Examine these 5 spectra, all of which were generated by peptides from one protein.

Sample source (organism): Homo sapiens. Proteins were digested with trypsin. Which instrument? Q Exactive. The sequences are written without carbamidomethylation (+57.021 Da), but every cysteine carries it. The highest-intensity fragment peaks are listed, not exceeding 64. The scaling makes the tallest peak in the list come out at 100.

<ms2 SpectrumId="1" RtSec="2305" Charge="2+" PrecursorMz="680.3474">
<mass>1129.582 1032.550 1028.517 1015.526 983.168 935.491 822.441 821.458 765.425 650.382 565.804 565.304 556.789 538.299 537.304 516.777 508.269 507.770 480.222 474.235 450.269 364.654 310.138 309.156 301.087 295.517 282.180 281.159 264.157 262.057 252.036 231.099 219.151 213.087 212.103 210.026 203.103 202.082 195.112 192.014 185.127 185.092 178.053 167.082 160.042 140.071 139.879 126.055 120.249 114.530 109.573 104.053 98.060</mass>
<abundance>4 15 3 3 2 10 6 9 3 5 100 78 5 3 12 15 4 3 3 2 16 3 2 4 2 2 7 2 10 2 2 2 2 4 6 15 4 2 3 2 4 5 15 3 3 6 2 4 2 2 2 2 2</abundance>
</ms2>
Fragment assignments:
- 167.082: SP-H2O internal
- 185.092: SP internal
- 185.127: y(1)
- 195.112: PP internal
- 203.103: a(2)
- 212.103: PN internal
- 213.087: b(2)-H2O
- 231.099: b(2)
- 282.180: y(2)
- 309.156: PPN internal
- 310.138: b(3)-H2O
- 450.269: y(4)
- 480.222: PPNGN internal
- 507.770: y(10)-H2O 2+
- 508.269: y(10)-NH3 2+
- 516.777: y(10) 2+
- 537.304: y(5)
- 556.789: y(11)-NH3 2+
- 565.304: y(11) 2+
- 565.804: y(11) 2+ 13C
- 650.382: y(6)
- 821.458: y(8)
- 935.491: y(9)
- 1015.526: y(10)-NH3
- 1032.550: y(10)
- 1129.582: y(11)
Best candidate: ETPPNGNLSPAPR[+10.0083]
Probability correct: 99%

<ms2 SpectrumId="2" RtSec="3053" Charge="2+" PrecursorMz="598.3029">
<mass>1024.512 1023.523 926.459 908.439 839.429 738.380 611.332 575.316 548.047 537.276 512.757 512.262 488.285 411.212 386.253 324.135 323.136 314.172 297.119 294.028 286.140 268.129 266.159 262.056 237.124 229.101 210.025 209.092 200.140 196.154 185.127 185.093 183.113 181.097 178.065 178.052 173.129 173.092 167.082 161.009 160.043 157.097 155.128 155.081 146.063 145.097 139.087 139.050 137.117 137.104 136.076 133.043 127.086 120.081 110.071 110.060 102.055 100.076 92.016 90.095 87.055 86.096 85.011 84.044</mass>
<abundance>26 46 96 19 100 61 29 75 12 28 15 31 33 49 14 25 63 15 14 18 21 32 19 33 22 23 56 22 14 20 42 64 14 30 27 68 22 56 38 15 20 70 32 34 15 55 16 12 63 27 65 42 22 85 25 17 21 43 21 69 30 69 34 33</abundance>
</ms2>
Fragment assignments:
- 120.081: immonium F
- 136.076: immonium Y
- 145.097: a(2)
- 155.081: b(2)-H2O
- 173.092: b(2)
- 185.127: y(1)
- 268.129: TPS-H2O internal
- 286.140: TPS internal
- 411.212: y(7)-H2O 2+
- 488.285: y(4)
- 512.262: y(9) 2+
- 575.316: y(5)
- 738.380: y(6)
- 839.429: y(7)
- 926.459: y(8)
- 1023.523: y(9)
Best candidate: ATPSTYSGVFR[+10.0083]
Probability correct: 99%

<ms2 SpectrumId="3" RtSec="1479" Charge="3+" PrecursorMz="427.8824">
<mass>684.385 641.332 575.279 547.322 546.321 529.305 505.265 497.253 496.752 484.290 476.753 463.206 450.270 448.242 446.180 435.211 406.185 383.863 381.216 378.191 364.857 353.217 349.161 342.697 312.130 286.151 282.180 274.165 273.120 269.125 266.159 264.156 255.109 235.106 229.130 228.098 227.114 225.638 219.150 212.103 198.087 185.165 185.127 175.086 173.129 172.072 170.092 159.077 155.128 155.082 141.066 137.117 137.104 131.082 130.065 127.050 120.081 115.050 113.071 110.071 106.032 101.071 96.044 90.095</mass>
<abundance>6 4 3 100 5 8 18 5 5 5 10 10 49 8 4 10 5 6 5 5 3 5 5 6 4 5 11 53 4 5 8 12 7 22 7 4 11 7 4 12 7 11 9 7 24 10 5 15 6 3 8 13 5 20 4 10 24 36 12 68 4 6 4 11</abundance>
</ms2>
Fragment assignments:
- 110.071: immonium H
- 115.050: b(2)
- 131.082: GT-CO internal
- 141.066: GT-H2O internal
- 155.082: GP internal
- 159.077: GT internal
- 172.072: b(3)
- 185.127: y(1)
- 212.103: PN internal
- 225.638: y(4) 2+
- 255.109: b(4)-H2O
- 269.125: GPN internal
- 273.120: b(4)
- 274.165: y(5) 2+
- 282.180: y(2)
- 312.130: b(5)-H2O
- 342.697: y(6) 2+
- 349.161: PNH internal
- 353.217: y(3)
- 406.185: GPNH internal
- 448.242: y(8) 2+
- 450.270: y(4)
- 476.753: y(9) 2+
- 496.752: y(10)-NH3 2+
- 497.253: y(10)-NH3 2+ 13C
- 505.265: y(10) 2+
- 547.322: y(5)
- 684.385: y(6)
Best candidate: GGGTGGPNHPPAPR[+10.0083]
Probability correct: 99%

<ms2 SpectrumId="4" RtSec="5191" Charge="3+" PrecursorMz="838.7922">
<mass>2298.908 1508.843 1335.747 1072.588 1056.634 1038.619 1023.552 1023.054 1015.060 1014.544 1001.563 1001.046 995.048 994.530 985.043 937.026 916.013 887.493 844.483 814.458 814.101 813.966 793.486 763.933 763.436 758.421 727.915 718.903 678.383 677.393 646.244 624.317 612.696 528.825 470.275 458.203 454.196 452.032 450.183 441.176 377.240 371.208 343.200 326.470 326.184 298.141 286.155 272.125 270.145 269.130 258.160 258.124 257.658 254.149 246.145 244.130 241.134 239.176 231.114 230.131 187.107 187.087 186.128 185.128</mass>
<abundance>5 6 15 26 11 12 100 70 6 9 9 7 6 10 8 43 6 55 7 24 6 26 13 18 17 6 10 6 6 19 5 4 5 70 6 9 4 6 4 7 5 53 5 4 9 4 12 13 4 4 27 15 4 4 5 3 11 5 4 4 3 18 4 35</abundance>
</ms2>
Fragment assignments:
- 185.128: b(2)
- 258.124: AW internal
- 258.160: WV-CO internal
- 270.145: ATP internal
- 272.125: VGD internal
- 286.155: WV internal
- 298.141: PAE internal
- 371.208: b(3)
- 458.203: WVGD internal
- 470.275: b(4)
- 528.825: y(9) 2+
- 624.317: b(6)-H2O
- 677.393: y(12) 2+
- 718.903: y(13)-H2O 2+
- 727.915: y(13) 2+
- 763.436: y(14) 2+
- 763.933: y(14) 2+ 13C
- 793.486: y(7)
- 813.966: y(15) 2+
- 887.493: y(16) 2+
- 937.026: y(17) 2+
- 994.530: y(18) 2+
- 1014.544: y(19)-NH3 2+
- 1023.054: y(19) 2+
- 1023.552: y(19) 2+ 13C
- 1038.619: y(9)-H2O
- 1056.634: y(9)
- 1072.588: y(20) 2+
- 1335.747: y(12)-H2O
- 1508.843: y(14)-NH3
Best candidate: LAWVGDVFTATPAEPR[+10.0083]PLTSPLR[+10.0083]
Probability correct: 99%

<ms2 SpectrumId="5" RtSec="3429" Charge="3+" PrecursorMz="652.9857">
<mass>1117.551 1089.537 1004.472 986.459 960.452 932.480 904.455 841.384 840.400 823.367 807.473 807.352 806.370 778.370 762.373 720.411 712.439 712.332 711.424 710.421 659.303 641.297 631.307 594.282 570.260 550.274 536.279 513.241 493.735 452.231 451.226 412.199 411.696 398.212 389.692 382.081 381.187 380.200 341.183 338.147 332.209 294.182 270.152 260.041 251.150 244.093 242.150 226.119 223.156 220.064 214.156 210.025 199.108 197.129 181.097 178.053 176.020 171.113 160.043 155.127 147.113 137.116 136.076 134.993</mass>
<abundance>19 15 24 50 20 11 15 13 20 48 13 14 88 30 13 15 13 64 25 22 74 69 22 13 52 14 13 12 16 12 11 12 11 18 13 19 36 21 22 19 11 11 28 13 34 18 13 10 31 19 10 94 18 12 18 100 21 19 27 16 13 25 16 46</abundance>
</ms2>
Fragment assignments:
- 137.116: y(1)-H2O
- 155.127: y(1)
- 171.113: PT-CO internal
- 181.097: PT-H2O internal
- 199.108: PT internal
- 214.156: LQ-CO internal
- 242.150: LQ internal
- 244.093: DQ internal
- 270.152: y(2)
- 380.200: y(3)-H2O
- 381.187: y(3)-NH3
- 398.212: y(3)
- 411.696: y(8)-H2O 2+
- 493.735: b(8)-H2O 2+
- 513.241: y(4)
- 550.274: b(9)-H2O 2+
- 570.260: y(5)
- 631.307: a(5)
- 641.297: y(6)
- 659.303: b(5)
- 712.332: y(7)
- 778.370: a(6)
- 806.370: b(6)
- 823.367: y(8)-NH3
- 840.400: y(8)
- 986.459: b(8)-H2O
- 1004.472: b(8)
- 1117.551: b(9)
Best candidate: FSR[+10.0083]EEFPTLQAAGDQDK[+8.0142]
Probability correct: 99%

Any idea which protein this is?
Protein PRRC2A (PRRC2A, P48634).